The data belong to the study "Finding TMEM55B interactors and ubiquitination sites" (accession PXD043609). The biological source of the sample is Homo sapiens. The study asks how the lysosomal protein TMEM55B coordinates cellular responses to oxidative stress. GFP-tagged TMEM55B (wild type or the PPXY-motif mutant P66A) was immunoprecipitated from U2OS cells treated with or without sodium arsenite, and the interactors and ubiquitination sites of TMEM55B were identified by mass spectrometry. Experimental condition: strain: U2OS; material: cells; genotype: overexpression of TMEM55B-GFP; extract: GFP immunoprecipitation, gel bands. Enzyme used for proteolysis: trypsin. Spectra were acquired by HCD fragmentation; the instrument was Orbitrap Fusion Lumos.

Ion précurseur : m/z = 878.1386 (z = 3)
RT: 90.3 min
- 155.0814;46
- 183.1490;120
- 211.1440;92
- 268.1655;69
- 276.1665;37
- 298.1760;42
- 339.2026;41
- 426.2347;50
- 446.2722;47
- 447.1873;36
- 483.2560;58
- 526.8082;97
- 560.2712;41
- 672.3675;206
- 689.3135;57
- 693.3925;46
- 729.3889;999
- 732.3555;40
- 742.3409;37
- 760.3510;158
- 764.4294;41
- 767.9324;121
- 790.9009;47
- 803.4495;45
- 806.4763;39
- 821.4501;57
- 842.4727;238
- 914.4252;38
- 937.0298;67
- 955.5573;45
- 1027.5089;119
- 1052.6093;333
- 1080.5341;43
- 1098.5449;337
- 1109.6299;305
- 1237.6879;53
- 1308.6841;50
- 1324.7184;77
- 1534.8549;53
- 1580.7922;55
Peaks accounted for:
276.17 y2 +TR
446.27 y4 +AV
672.37 y6 +PE
729.39 y7 +G
842.47 y8 +L
955.56 y9 +L
1052.61 y10 +P
526.81 y10++
1109.63 y11 +G
1237.69 y12 +Q
1324.72 y13 +S
1534.85 y15 +PL
767.93 y15++
803.45 y16++ +A
937.03 y19++ +PGL
447.19 b4
560.27 b5 +L
689.31 b6 +E
760.35 b7 +A
914.43 b9 +PG
1027.51 b10 +L
1098.54 b11 +A
1308.68 b13 +PL
1580.79 b16 +SQG
742.34 b7-H2O
1080.53 b11-H2O
732.36 a7
155.08 internal GP
183.15 internal PL-CO
211.14 internal PL
268.17 internal PGL
298.18 internal PLS
339.20 internal APGL
426.23 internal PLSQ
483.26 internal PLSQG
Proposed sequence: YGPELEAPGLAPLSQGPLLGPEAVTR
Probability correct: 0.99
Mods: none | Chemical formula: C119H190N30O37 | Bonds covered: 17 of 25 | Organism: Homo sapiens | Observed mass: 2631.394 Da | Residues the ladder does not order: Y1-E4, P8-G9, P12-L13, P21-E22, A23-V24, T25-R26